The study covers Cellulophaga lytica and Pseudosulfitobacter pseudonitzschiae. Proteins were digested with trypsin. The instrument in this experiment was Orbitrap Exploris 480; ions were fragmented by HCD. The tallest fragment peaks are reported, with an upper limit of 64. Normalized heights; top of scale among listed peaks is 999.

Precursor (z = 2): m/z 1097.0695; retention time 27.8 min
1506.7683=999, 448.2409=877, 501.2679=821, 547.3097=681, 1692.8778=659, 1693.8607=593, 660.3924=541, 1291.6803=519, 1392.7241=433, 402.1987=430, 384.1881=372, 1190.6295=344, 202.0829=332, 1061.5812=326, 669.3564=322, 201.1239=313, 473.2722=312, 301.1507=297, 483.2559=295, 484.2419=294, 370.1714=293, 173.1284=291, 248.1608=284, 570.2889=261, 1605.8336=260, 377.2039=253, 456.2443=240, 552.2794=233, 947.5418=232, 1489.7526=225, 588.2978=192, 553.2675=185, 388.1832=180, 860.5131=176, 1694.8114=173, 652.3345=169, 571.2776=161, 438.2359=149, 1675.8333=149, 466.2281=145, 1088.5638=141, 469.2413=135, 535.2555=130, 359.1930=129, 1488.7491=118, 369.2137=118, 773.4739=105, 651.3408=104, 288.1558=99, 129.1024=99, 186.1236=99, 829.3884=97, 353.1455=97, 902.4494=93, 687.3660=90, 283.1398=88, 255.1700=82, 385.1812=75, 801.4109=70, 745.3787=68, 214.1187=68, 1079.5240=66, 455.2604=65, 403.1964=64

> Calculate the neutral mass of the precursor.
M = (m/z − 1.00728) × 2 = 2192.124 Da.

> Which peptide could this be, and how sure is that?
{"SISNVSVNTTENSSIIVAETK": "99%"}

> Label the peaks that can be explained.
m/z 248.1608: y2
m/z 377.2039: y3
m/z 448.2409: y4
m/z 547.3097: y5
m/z 660.3924: y6
m/z 773.4739: y7
m/z 860.5131: y8
m/z 947.5418: y9
m/z 1061.5812: y10
m/z 1190.6295: y11
m/z 1291.6803: y12
m/z 1392.7241: y13
m/z 1506.7683: y14
m/z 1605.8336: y15
m/z 1692.8778: y16
m/z 201.1239: b2
m/z 288.1558: b3
m/z 402.1987: b4
m/z 501.2679: b5
m/z 588.2978: b6
m/z 687.3660: b7
m/z 801.4109: b8
m/z 129.1024: y1-18
m/z 359.1930: y3-18
m/z 1488.7491: y14-18
m/z 1489.7526: y14-17
m/z 745.3787: y14-17^2+
m/z 1675.8333: y16-17
m/z 384.1881: b4-18
m/z 483.2559: b5-18
m/z 484.2419: b5-17
m/z 570.2889: b6-18
m/z 571.2776: b6-17
m/z 669.3564: b7-18
m/z 173.1284: a2
m/z 473.2722: a5
m/z 1088.5638: prec-17^2+
m/z 186.1236: int(NV-28)
m/z 202.0829: int(SN)
m/z 214.1187: int(NV)
m/z 283.1398: int(SNV-18)
m/z 301.1507: int(SNV)
m/z 388.1832: int(SNVS)

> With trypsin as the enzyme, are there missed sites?
Zero missed sites.

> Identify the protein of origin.
DUF4272 domain-containing protein (Celly_3087, F0RDG2, Cellulophaga lytica), residues 22 to 42.

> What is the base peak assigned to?
m/z 1506.7683, ion y14, the last 14 residues (NTTENSSIIVAETK), charge 1+.